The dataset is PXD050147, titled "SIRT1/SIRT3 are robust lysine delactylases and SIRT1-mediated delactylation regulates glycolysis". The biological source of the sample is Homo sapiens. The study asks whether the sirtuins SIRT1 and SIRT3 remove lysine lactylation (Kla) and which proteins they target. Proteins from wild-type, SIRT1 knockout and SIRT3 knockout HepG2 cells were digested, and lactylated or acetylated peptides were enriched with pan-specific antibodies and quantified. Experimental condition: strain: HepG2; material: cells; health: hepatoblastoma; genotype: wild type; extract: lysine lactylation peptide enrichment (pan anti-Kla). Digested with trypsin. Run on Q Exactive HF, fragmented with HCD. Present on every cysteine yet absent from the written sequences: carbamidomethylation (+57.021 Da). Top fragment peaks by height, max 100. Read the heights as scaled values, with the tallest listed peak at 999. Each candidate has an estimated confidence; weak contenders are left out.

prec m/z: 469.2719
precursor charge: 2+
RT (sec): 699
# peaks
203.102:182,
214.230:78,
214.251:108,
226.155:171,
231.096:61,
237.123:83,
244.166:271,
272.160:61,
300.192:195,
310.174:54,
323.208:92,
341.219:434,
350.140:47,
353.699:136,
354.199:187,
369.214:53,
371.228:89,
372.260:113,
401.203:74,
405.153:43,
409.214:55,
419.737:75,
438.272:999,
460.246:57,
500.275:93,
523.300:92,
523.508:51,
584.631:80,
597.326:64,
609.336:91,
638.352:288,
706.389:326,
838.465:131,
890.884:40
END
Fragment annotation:
m/z 244.166: y2
m/z 341.219: y3
m/z 438.272: y4
m/z 638.352: y6
m/z 838.465: y7
m/z 419.737: y7++
m/z 300.192: b2
m/z 371.228: b3
m/z 500.275: b4
m/z 597.326: b5
m/z 226.155: y2-H2O
m/z 323.208: y3-H2O
m/z 354.199: b3-NH3
m/z 272.160: internal-K(+72.02)A
m/z 401.203: internal-K(+72.02)AE
Rank 1: VK(+72.02)AEPPPK [0.90]
Mods: lactylation on K2
Formula: C43H72N10O13
Observed mass: 936.529 Da